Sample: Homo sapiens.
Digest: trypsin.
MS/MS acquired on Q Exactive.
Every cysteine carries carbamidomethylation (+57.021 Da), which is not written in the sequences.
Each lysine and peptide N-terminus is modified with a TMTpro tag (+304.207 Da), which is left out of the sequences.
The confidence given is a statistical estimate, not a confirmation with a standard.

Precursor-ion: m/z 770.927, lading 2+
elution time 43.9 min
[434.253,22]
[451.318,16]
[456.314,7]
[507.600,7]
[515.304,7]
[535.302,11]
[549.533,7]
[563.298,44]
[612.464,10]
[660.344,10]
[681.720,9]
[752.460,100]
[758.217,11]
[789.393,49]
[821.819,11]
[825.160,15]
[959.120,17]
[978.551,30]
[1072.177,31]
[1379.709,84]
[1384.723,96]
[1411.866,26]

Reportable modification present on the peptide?
No.

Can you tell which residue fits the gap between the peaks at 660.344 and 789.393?
The gap comes to 129.049. The residue that fits is glutamate (E), residue mass 129.043.

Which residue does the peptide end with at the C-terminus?
The residue is lysine (K).

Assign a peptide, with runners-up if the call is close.
EEPEPGFK - 0.98

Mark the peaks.
752.460 = y4, 789.393 = b4, 563.298 = b2, 978.551 = y6, 434.253 = b1, 451.318 = y1, 535.302 = a2, 660.344 = b3

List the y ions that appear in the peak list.
y1, y4 and y6.

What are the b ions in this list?
b1, b2, b3 and b4.

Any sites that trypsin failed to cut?
None present.

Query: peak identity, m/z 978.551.
At m/z 978.551: y6, corresponding to the last 6 residues (PEPGFK), charge 1+.